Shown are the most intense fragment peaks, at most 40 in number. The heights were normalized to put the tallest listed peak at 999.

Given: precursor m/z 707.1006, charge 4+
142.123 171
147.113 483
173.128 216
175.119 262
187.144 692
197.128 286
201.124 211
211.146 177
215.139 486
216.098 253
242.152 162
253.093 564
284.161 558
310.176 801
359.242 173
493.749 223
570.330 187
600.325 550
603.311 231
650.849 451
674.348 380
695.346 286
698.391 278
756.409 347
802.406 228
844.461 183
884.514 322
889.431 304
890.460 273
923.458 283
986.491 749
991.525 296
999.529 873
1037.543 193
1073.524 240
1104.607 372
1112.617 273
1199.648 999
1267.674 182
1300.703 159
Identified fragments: 175.119 [y1 +R], 359.242 [y3 +LA], 603.311 [y5 +ED], 674.348 [y6 +A], 802.406 [y7 +Q], 889.431 [y8 +S], 986.491 [y9 +P], 493.749 [y9(2+)], 1073.524 [y10 +S], 253.093 [b2 +HD]
Putative peptide: HDPNFKPLFPDETTLSPSQAEDLAR
Estimated confidence: 90%
Close rivals: none found
Mods: none | Elemental formula: C125H189N33O42 | Theoretical neutral mass: 2824.3668 Da | Mass error: +2.3 ppm | Intensity explained: 23% | Bond coverage: 9 of 24 | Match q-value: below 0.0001 | Precursor neutral mass: 2824.373 Da | Residues whose order the peaks leave open: H1-D2, P3-L15, E21-D22, L23-A24
Probably co-isolated: LTSIDKWFLYK (2+, m/z 707.39): 147.113 [y1], 215.139 [b2], 310.176 [y2], 570.330 [y4], 756.409 [y5], 844.461 [b7], 991.525 [b8], 999.529 [y7], 1104.607 [b9], 1112.617 [y8], 1199.648 [y9], 1267.674 [b10], 1300.703 [y10]

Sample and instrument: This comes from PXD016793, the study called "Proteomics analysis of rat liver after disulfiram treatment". Source organism: Rattus norvegicus. Sample conditions: strain: Sprague-Dawley; material: liver; treatment: disulfiram; dose: 100 mg/kg body weight; medium: standard diet; time: 12 weeks. Digestion of the proteins employed trypsin. Spectra were acquired by HCD fragmentation; the instrument was Q Exactive.